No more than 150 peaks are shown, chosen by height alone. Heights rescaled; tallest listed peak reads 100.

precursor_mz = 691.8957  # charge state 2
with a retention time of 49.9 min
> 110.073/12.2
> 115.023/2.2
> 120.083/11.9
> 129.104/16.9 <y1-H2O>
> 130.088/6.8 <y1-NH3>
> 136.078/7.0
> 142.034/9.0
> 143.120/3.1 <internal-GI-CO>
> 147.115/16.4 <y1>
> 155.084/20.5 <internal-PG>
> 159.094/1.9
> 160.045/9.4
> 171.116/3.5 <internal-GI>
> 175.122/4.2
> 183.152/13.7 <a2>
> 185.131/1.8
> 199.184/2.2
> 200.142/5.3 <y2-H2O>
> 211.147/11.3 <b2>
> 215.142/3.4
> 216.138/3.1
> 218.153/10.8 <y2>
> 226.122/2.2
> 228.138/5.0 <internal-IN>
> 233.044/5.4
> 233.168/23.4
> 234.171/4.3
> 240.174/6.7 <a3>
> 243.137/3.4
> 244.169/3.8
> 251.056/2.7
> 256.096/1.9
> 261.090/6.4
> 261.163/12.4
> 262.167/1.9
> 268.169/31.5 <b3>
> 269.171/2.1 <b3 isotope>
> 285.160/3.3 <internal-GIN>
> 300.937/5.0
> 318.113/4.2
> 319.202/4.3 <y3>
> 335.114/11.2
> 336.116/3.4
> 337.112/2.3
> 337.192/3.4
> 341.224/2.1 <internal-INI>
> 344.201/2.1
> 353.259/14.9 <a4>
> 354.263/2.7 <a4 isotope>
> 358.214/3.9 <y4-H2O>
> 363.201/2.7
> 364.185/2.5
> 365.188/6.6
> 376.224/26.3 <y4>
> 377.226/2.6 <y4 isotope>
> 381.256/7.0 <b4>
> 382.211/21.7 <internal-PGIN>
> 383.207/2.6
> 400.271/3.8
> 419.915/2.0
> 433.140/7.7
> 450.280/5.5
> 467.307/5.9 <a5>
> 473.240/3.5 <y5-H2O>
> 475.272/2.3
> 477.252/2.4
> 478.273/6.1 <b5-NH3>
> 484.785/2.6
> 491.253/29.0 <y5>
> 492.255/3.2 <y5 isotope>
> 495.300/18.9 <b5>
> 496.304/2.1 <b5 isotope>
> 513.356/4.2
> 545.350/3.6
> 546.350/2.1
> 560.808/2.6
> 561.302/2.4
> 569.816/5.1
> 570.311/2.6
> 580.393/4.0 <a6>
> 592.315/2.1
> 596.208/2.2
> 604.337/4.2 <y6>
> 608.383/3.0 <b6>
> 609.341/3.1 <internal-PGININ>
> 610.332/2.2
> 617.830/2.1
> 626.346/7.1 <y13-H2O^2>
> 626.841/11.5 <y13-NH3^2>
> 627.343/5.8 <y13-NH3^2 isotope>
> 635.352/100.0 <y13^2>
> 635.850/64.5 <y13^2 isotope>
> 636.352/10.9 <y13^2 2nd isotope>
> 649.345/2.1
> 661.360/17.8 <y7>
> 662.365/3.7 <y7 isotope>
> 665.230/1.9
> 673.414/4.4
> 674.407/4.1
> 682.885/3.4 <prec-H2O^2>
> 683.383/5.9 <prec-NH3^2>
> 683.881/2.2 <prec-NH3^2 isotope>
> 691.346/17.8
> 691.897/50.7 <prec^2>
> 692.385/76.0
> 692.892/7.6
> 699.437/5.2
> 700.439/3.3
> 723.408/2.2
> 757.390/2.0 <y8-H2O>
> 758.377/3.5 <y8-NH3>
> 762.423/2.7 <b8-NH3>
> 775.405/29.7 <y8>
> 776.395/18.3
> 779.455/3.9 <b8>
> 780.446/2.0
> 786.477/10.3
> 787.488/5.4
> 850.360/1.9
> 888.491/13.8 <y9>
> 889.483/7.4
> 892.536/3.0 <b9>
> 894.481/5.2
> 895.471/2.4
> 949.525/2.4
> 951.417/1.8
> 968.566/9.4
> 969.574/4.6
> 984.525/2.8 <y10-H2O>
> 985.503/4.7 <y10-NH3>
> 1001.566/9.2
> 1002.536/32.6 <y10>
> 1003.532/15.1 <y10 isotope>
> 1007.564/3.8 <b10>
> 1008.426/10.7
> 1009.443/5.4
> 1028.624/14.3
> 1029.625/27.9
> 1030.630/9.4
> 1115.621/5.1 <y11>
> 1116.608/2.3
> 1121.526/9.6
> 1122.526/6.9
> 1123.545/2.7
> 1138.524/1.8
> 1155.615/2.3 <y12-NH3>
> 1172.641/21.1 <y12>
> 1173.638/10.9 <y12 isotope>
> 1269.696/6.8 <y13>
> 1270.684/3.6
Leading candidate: IPGININGLN(+0.98)GTAK
P(correct): 99%
Other possibilities: none
Monoisotopic mass: 1381.7565 Da
Explained intensity: 59%
Cleavages seen: 13 of 13
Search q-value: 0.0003
Precursor neutral mass: 1381.777 Da
Order taken from the database: none

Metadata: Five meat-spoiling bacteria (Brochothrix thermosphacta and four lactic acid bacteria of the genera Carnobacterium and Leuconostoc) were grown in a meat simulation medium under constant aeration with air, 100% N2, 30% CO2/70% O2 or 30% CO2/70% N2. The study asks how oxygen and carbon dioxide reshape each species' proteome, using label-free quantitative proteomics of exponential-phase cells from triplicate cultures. Conditions of this sample: material: bacterial cells; medium: meat simulation medium; time: exponential growth phase. Peptides were produced with trypsin as the protease. The instrument was Q Exactive HF-X, and the fragmentation method was HCD.